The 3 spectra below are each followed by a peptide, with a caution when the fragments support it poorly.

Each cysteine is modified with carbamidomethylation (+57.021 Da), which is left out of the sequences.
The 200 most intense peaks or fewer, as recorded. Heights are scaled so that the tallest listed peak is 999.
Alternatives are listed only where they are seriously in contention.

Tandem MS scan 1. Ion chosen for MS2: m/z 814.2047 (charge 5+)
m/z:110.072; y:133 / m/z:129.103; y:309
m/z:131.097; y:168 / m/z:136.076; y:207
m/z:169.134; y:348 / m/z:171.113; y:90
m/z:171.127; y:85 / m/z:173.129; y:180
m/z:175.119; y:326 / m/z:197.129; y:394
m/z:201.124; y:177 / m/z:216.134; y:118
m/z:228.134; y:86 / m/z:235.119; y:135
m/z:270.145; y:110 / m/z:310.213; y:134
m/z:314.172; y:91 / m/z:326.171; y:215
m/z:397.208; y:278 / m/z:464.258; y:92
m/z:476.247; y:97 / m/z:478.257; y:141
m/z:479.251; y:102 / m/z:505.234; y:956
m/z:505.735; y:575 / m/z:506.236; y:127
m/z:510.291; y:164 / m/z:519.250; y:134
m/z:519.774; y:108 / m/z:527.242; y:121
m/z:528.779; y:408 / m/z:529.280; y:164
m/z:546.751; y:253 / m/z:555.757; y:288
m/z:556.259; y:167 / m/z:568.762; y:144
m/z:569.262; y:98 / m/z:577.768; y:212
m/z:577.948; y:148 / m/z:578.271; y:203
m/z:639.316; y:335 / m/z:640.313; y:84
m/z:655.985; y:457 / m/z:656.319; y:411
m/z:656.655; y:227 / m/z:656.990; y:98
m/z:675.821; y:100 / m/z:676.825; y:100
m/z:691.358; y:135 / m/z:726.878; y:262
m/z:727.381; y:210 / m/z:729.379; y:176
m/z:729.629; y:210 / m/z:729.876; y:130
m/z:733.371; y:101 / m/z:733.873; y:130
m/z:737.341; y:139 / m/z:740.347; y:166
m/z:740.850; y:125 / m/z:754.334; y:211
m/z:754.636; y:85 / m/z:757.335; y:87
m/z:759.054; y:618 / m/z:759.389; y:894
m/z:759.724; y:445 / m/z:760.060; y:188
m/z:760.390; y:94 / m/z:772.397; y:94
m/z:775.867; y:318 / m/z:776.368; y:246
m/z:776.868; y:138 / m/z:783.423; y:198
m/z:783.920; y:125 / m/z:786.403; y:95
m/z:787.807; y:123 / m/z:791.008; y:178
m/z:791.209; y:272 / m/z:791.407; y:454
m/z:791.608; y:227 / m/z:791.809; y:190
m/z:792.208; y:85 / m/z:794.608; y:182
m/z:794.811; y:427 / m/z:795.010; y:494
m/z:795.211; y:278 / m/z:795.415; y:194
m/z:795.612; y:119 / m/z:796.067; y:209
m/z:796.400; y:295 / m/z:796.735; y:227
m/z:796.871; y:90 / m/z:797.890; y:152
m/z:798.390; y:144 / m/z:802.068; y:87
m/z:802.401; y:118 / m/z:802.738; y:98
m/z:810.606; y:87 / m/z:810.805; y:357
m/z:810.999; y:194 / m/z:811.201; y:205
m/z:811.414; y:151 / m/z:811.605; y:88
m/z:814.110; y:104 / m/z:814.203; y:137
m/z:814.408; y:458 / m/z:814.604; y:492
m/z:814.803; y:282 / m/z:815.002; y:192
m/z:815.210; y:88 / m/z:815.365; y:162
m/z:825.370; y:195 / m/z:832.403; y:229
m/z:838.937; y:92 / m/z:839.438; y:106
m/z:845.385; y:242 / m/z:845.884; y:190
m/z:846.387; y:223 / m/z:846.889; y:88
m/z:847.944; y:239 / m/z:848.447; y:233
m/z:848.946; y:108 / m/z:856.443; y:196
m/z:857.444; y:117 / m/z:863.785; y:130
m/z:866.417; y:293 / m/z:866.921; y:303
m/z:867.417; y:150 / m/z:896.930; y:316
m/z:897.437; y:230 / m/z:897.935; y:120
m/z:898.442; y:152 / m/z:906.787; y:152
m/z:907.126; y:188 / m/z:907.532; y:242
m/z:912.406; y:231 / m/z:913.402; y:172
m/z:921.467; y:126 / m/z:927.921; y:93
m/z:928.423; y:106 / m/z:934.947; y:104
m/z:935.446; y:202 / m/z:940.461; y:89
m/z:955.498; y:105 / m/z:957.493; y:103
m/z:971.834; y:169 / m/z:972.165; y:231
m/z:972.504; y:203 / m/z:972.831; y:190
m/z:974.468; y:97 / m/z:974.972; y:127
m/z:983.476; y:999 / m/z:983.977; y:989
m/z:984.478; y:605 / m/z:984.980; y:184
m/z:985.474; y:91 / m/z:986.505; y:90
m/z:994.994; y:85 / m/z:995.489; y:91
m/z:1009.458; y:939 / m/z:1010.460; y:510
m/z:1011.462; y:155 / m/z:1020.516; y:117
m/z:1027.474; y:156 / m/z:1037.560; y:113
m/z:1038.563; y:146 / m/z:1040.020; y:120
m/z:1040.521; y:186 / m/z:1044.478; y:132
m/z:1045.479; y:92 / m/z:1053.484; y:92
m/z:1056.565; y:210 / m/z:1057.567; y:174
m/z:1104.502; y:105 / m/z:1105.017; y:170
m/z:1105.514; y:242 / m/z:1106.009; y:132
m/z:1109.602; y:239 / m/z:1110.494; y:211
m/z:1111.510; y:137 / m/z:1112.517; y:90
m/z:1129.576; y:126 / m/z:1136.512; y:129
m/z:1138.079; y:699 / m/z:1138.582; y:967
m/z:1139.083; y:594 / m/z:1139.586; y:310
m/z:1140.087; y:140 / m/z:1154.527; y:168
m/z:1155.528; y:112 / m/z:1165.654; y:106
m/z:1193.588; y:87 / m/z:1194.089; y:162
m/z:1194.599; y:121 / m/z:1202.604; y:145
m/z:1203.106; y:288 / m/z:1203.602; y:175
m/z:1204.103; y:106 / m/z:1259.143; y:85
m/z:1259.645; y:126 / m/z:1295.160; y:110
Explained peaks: 175.119 [y1 +R]; 476.247 [y4 +SVD]; 639.316 [y5 +Y]; 754.334 [y6 +D]; 825.370 [y7 +A]; 912.406 [y8 +S]; 1009.458 [y9 +P]; 505.234 [y9^2+]; 1110.494 [y10 +T]; 555.757 [y10^2+]; 733.371 [y14^2+]; 797.890 [y15^2+ +E]; 866.417 [y16^2+ +H]; 577.948 [y16^3+]; 934.947 [y17^2+ +H]; 983.476 [y18^2+ +P]; 655.985 [y18^3+]; 1040.020 [y19^2+ +I]; 1138.079 [y21^2+ +PV]; 759.054 [y21^3+]; 1202.604 [y22^2+ +E]; 802.068 [y22^3+]; 1259.143 [y23^2+ +I]; 971.834 [y27^3+]; 201.124 [b2 +LS]; 1053.484 [b9]; 527.242 [b9^2+]; 1154.527 [b10 +T]; 577.768 [b10^2+]; 675.821 [b12^2+ +PV]; 740.347 [b13^2+ +E]; 775.867 [b14^2+ +A]; 832.403 [b15^2+ +I]; 896.930 [b16^2+ +E]; 994.994 [b18^2+ +PV]; 986.505 [b27^3+]; 546.751 [y10-H2O^2+]; 974.468 [y18-H2O^2+]; 974.972 [y18-NH3^2+]; 1129.576 [y21-NH3^2+]; 1193.588 [y22-H2O^2+]; 1194.089 [y22-NH3^2+]; 270.145 [b3-H3PO4]; 955.498 [b9-H3PO4]; 478.257 [b9-H3PO4^2+]; 1136.512 [b10-H2O]; 528.779 [b10-H3PO4^2+]; 568.762 [b10-H2O^2+]; 691.358 [b13-H3PO4^2+]; 726.878 [b14-H3PO4^2+]; 783.423 [b15-H3PO4^2+]; 847.944 [b16-H3PO4^2+]; 173.129 [a2]; 794.608 [prec-H3PO4^5+]; 810.606 [prec-H2O^5+]; 810.805 [prec-NH3^5+]; 814.203 [prec^5+]; 169.134 [internal PV-CO]; 171.113 [internal LG]; 197.129 [internal PV]; 228.134 [internal LGG]; 235.119 [internal PH]; 310.213 [internal PVI]; 314.172 [internal EAI]; 326.171 [internal PVE]; 397.208 [internal PVEA]; 510.291 [internal PVEAI]; 110.072 [Imm-H]; 136.076 [Imm-Y]; 505.735 [y9^2+ isotope]; 506.236 [y9^2+ 2nd isotope]; 529.280 [b10-H3PO4^2+ isotope]; 556.259 [y10^2+ isotope]; 569.262 [b10-H2O^2+ isotope]; 578.271 [b10^2+ isotope]; 640.313 [y5 isotope]; 656.319 [y18^3+ isotope]; 656.655 [y18^3+ 2nd isotope]; 656.990 [y18^3+ 3rd isotope]; 727.381 [b14-H3PO4^2+ isotope]; 733.873 [y14^2+ isotope]; 740.850 [b13^2+ isotope]; 759.389 [y21^3+ isotope]; 759.724 [y21^3+ 2nd isotope]; 760.060 [y21^3+ 3rd isotope]; 776.368 [b14^2+ isotope]; 776.868 [b14^2+ 2nd isotope]; 783.920 [b15-H3PO4^2+ isotope]; 794.811 [prec-H3PO4^5+ isotope]; 795.010 [prec-H3PO4^5+ 2nd isotope]; 795.211 [prec-H3PO4^5+ 3rd isotope]; 798.390 [y15^2+ isotope]; 802.401 [y22^3+ isotope]; 802.738 [y22^3+ 2nd isotope]; 810.999 [prec-NH3^5+ isotope]; 811.201 [prec-NH3^5+ 2nd isotope]; 811.414 [prec-NH3^5+ 3rd isotope]; 814.408 [prec^5+ isotope]; 814.604 [prec^5+ 2nd isotope]; 814.803 [prec^5+ 3rd isotope]; 848.447 [b16-H3PO4^2+ isotope]; 848.946 [b16-H3PO4^2+ 2nd isotope]; 866.921 [y16^2+ isotope]; 867.417 [y16^2+ 2nd isotope]; 897.437 [b16^2+ isotope]; 897.935 [b16^2+ 2nd isotope]; 898.442 [b16^2+ 3rd isotope]; 913.402 [y8 isotope]; 935.446 [y17^2+ isotope]; 972.165 [y27^3+ isotope]; 972.504 [y27^3+ 2nd isotope]; 972.831 [y27^3+ 3rd isotope]; 983.977 [y18^2+ isotope]; 984.478 [y18^2+ 2nd isotope]; 984.980 [y18^2+ 3rd isotope]; 995.489 [b18^2+ isotope]; 1010.460 [y9 isotope]; 1011.462 [y9 2nd isotope]; 1040.521 [y19^2+ isotope]; 1111.510 [y10 isotope]; 1112.517 [y10 2nd isotope]; 1138.582 [y21^2+ isotope]; 1139.083 [y21^2+ 2nd isotope]; 1139.586 [y21^2+ 3rd isotope]; 1155.528 [b10 isotope]; 1194.599 [y22-NH3^2+ isotope]; 1203.106 [y22^2+ isotope]; 1203.602 [y22^2+ 2nd isotope]; 1204.103 [y22^2+ 3rd isotope]; 1259.645 [y23^2+ isotope]
Top hit: LSS(+79.97)KLSGYHTPVEAIEPVIPHHELGGKTPSADYSVDR (prob. 0.45); else LSSKLS(+79.97)GYHTPVEAIEPVIPHHELGGKTPSADYSVDR (prob. 0.40); else LS(+79.97)SKLSGYHTPVEAIEPVIPHHELGGKTPSADYSVDR (prob. 0.10)
Same sequence; the site is what is uncertain.

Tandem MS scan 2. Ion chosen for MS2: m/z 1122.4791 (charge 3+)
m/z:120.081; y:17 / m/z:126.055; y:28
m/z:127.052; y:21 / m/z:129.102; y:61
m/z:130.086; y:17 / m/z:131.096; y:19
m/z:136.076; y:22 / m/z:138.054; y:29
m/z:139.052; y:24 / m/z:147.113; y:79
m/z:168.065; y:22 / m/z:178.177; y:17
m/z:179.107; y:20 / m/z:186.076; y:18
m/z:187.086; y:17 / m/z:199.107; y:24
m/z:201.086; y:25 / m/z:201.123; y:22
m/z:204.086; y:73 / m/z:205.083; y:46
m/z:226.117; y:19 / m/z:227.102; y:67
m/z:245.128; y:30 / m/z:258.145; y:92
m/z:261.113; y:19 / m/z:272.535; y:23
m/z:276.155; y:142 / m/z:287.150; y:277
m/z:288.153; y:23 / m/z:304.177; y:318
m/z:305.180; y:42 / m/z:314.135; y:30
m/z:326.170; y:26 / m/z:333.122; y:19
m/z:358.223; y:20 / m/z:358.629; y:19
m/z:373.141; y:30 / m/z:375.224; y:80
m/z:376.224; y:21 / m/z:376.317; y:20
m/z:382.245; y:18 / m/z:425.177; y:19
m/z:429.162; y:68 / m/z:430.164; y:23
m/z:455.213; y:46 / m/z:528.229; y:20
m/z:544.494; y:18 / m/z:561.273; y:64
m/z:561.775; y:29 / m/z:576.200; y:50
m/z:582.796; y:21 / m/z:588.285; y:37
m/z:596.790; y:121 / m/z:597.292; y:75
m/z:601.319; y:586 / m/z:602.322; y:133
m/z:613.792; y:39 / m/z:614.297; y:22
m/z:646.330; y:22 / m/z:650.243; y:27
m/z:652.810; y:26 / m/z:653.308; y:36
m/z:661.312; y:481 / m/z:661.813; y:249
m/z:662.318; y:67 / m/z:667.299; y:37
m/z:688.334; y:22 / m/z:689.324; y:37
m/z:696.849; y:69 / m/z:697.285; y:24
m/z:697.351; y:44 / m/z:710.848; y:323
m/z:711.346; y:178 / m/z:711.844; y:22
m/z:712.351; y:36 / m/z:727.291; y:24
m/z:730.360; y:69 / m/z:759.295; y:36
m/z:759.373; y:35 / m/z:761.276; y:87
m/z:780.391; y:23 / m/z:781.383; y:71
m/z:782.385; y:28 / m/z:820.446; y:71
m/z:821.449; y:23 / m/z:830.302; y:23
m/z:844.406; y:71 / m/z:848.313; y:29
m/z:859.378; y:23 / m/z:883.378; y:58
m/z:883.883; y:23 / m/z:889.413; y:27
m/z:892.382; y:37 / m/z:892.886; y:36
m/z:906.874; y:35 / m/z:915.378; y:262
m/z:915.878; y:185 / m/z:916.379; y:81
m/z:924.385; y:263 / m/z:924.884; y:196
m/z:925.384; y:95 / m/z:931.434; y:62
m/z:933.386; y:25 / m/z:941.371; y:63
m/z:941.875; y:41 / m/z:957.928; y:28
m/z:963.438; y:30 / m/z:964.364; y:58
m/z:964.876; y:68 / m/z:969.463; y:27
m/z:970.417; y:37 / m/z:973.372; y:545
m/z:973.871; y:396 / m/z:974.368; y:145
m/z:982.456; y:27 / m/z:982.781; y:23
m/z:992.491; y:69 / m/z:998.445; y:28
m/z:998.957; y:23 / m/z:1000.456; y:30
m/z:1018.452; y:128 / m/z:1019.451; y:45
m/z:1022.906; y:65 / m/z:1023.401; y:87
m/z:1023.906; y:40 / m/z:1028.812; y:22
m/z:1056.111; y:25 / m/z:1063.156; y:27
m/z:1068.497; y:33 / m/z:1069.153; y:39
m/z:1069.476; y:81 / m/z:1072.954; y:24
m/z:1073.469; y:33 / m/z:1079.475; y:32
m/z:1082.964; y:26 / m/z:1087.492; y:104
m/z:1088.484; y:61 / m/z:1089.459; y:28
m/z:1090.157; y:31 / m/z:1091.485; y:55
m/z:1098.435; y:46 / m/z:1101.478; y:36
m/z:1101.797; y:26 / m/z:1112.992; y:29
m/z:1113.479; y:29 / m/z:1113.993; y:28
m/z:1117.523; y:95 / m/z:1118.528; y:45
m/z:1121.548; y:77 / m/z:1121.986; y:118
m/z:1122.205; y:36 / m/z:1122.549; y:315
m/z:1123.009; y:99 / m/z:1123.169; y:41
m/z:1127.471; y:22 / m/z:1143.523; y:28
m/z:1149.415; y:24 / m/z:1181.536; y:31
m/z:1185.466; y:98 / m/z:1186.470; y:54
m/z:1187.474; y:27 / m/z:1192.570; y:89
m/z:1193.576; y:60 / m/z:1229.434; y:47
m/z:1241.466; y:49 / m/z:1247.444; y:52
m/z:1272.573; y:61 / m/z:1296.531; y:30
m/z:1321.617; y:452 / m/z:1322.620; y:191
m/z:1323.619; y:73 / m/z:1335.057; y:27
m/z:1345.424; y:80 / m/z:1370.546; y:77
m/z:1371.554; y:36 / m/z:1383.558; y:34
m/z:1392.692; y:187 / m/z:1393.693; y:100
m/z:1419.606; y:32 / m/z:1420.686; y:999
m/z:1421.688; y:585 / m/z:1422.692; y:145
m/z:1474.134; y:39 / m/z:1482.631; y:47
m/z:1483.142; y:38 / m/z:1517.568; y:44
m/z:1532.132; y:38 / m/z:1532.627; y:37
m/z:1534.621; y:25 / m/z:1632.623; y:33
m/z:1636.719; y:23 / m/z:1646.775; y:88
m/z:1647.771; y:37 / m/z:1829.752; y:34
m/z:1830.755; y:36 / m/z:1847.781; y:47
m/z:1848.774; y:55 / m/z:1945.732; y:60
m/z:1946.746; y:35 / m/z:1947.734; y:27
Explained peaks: 147.113 [y1 +K]; 276.155 [y2 +E]; 375.224 [y3 +V]; 601.319 [y5 +PE]; 730.360 [y6 +E]; 844.406 [y7 +N]; 931.434 [y8 +S]; 1185.466 [y10 +S(+79.97)S]; 1370.546 [y12 +GQ]; 759.295 [y13^2+ +M(+15.99)]; 1632.623 [y14 +D]; 1945.732 [y17 +PES]; 973.372 [y17^2+]; 1022.906 [y18^2+ +V]; 304.177 [b2 +FR]; 820.446 [b7]; 992.491 [b9 +GD]; 561.273 [b10^2+ +E]; 1192.570 [b11 +A]; 596.790 [b11^2+]; 1321.617 [b12 +E]; 661.312 [b12^2+]; 1420.686 [b13 +V]; 710.848 [b13^2+]; 759.373 [b14^2+ +P]; 1646.775 [b15 +E]; 998.445 [b18^2+ +SDM(+15.99)]; 129.102 [y1-H2O]; 130.086 [y1-NH3]; 258.145 [y2-H2O]; 1000.456 [y9-H2O]; 1087.492 [y10-H3PO4]; 1272.573 [y12-H3PO4]; 1419.606 [y13-H3PO4]; 727.291 [y13-CH4SO^2+]; 1534.621 [y14-H3PO4]; 924.385 [y17-H3PO4^2+]; 941.371 [y17-CH4SO^2+]; 964.364 [y17-H2O^2+]; 1482.631 [y28-H3PO4^2+]; 287.150 [b2-NH3]; 1392.692 [a13]; 199.107 [internal PE-CO]; 201.086 [internal EA]; 226.117 [internal PQ]; 227.102 [internal PE]; 314.135 [internal PES]; 326.170 [internal EVP]; 333.122 [internal M(+15.99)GQ]; 373.141 [internal GDEA]; 429.162 [internal PESD]; 455.213 [internal EVPE]; 576.200 [internal PESDM(+15.99)]; 120.081 [Imm-F]; 288.153 [b2-NH3 isotope]; 305.180 [b2 isotope]; 376.224 [y3 isotope]; 430.164 [internal PESD isotope]; 561.775 [b10^2+ isotope]; 597.292 [b11^2+ isotope]; 602.322 [y5 isotope]; 661.813 [b12^2+ isotope]; 662.318 [b12^2+ 2nd isotope]; 711.346 [b13^2+ isotope]; 711.844 [b13^2+ 2nd isotope]; 712.351 [b13^2+ 3rd isotope]; 821.449 [b7 isotope]; 924.884 [y17-H3PO4^2+ isotope]; 925.384 [y17-H3PO4^2+ 2nd isotope]; 941.875 [y17-CH4SO^2+ isotope]; 964.876 [y17-H2O^2+ isotope]; 973.871 [y17^2+ isotope]; 974.368 [y17^2+ 2nd isotope]; 998.957 [b18^2+ isotope]; 1023.401 [y18^2+ isotope]; 1023.906 [y18^2+ 2nd isotope]; 1088.484 [y10-H3PO4 isotope]; 1186.470 [y10 isotope]; 1187.474 [y10 2nd isotope]; 1193.576 [b11 isotope]; 1322.620 [b12 isotope]; 1323.619 [b12 2nd isotope]; 1371.554 [y12 isotope]; 1393.693 [a13 isotope]; 1421.688 [b13 isotope]; 1422.692 [b13 2nd isotope]; 1483.142 [y28-H3PO4^2+ isotope]; 1647.771 [b15 isotope]; 1946.746 [y17 isotope]; 1947.734 [y17 2nd isotope]
Top hit: FRPPPPQGDEAEVPESDM(+15.99)GQS(+79.97)SSNEPEVEK (prob. 0.50); else FRPPPPQGDEAEVPESDM(+15.99)GQSS(+79.97)SNEPEVEK (prob. 0.45)
Same sequence; the site is what is uncertain.

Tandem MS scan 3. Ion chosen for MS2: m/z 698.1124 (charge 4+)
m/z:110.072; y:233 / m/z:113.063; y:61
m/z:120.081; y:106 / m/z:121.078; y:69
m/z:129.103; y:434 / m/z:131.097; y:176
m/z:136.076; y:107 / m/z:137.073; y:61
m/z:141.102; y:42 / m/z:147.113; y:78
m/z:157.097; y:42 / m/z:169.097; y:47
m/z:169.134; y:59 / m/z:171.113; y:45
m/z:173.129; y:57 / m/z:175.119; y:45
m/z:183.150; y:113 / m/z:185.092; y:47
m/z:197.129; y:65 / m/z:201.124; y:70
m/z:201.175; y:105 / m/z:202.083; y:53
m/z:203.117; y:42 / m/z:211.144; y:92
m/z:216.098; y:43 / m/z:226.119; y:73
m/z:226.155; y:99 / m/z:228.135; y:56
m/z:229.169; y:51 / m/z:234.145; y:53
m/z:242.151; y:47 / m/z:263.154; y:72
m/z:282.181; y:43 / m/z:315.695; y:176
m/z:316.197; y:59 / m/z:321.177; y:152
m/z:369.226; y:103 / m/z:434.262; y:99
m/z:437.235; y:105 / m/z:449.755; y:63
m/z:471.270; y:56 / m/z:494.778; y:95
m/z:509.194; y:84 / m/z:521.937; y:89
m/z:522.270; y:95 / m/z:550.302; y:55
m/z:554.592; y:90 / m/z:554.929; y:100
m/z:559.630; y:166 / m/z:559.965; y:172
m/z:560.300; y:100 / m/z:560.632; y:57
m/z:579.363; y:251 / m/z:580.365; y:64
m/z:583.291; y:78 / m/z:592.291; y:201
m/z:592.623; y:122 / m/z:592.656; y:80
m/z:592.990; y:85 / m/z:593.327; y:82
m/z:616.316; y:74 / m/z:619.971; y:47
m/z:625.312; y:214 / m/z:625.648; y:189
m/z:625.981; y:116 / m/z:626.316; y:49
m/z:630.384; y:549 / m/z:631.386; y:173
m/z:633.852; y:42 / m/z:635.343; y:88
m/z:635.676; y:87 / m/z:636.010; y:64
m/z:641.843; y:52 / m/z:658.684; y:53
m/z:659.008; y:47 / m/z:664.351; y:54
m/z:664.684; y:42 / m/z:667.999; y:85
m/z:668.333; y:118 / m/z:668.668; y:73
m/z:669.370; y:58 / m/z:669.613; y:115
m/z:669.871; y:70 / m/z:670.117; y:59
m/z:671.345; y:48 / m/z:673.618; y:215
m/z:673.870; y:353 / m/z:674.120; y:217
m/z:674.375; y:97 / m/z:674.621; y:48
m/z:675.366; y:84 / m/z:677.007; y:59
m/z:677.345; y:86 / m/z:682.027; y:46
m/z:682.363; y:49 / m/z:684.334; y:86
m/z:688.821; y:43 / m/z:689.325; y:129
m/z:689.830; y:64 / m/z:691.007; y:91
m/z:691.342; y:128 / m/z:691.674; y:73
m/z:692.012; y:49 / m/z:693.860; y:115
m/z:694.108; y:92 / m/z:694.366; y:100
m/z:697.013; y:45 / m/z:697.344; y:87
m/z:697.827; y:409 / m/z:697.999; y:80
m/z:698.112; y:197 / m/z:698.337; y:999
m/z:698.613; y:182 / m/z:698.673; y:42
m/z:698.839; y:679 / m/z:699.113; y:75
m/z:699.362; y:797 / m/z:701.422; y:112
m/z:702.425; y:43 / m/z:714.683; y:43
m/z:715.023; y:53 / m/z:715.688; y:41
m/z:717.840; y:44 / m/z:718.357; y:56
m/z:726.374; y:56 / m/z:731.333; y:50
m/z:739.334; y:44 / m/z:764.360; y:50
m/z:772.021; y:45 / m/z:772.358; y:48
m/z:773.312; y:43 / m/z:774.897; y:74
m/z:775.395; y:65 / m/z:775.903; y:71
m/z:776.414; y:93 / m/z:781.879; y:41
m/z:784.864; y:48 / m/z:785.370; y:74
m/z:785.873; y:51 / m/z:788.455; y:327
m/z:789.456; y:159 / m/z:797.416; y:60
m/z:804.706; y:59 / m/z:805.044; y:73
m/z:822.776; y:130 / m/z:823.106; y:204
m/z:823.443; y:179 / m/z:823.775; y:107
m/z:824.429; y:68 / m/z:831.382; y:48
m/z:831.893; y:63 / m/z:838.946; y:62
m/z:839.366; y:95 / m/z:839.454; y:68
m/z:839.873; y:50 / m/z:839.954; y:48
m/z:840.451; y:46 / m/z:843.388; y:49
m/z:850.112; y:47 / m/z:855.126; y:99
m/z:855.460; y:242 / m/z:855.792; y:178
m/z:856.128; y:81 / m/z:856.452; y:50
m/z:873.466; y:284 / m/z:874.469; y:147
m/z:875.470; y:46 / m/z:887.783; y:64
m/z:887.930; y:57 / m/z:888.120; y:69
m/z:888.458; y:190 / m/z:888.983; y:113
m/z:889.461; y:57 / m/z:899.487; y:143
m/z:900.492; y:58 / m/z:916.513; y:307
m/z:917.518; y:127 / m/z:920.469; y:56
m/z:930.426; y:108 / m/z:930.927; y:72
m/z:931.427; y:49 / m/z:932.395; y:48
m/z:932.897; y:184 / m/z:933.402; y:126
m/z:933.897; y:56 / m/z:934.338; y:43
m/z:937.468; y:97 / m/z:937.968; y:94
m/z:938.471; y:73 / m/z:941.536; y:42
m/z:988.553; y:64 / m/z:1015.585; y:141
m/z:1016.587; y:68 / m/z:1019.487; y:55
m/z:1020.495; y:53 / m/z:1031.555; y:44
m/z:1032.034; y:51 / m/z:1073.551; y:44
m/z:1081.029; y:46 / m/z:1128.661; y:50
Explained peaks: 147.113 [y1 +K]; 234.145 [y2 +S]; 321.177 [y3 +S]; 434.262 [y4 +I]; 630.384 [y6 +PV]; 315.695 [y6^2+]; 701.422 [y7 +A]; 788.455 [y8 +S]; 916.513 [y9 +Q]; 1015.585 [y10 +V]; 1128.661 [y11 +L]; 887.783 [y23^3+]; 226.155 [b2 +KP]; 831.382 [b13^2+]; 554.592 [b13^3+]; 887.930 [b14^2+ +L]; 592.291 [b14^3+]; 937.468 [b15^2+ +V]; 625.312 [b15^3+]; 667.999 [b16^3+ +Q]; 129.103 [y1-H2O]; 899.487 [y9-NH3]; 449.755 [y9-H2O^2+]; 838.946 [b14-H3PO4^2+]; 673.618 [prec-H3PO4^4+]; 693.860 [prec-NH3^4+]; 698.112 [prec^4+]; 110.072 [Imm-H]; 136.076 [Imm-Y]; 316.197 [y6^2+ isotope]; 554.929 [b13^3+ isotope]; 592.623 [b14^3+ isotope]; 625.648 [b15^3+ isotope]; 625.981 [b15^3+ 2nd isotope]; 626.316 [b15^3+ 3rd isotope]; 631.386 [y6 isotope]; 668.333 [b16^3+ isotope]; 668.668 [b16^3+ 2nd isotope]; 673.870 [prec-H3PO4^4+ isotope]; 674.120 [prec-H3PO4^4+ 2nd isotope]; 674.375 [prec-H3PO4^4+ 3rd isotope]; 694.108 [prec-NH3^4+ isotope]; 694.366 [prec-NH3^4+ 2nd isotope]; 702.425 [y7 isotope]; 789.456 [y8 isotope]; 831.893 [b13^2+ isotope]; 839.454 [b14-H3PO4^2+ isotope]; 839.954 [b14-H3PO4^2+ 2nd isotope]; 840.451 [b14-H3PO4^2+ 3rd isotope]; 888.120 [y23^3+ isotope]; 888.458 [y23^3+ 2nd isotope]; 900.492 [y9-NH3 isotope]; 917.518 [y9 isotope]; 937.968 [b15^2+ isotope]; 938.471 [b15^2+ 2nd isotope]; 1016.587 [y10 isotope]
Top hit: KPPSRIEDKT(+79.97)YHELVQSAPVISSK (prob. 0.50); else KPPS(+79.97)RIEDKTYHELVQSAPVISSK (prob. 0.40); else KPPSRIEDKTY(+79.97)HELVQSAPVISSK (prob. 0.10)
Same sequence; the site is what is uncertain.

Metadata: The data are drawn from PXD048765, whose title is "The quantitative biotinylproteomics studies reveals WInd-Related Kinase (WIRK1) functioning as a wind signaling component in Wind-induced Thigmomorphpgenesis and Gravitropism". Sample origin: Arabidopsis thaliana. Aerial tissue urea extraction, streptavidin enrichment of biotinylproteins, SDS-PAGE in-gel trypsin digestion, streptavidin enrichment of biotinylpeptides, C18 nanoLC, Orbitrap Fusion Lumos, HCD, data-dependent acquisition. The mass spectrometer used for acquisition was Orbitrap Fusion Lumos.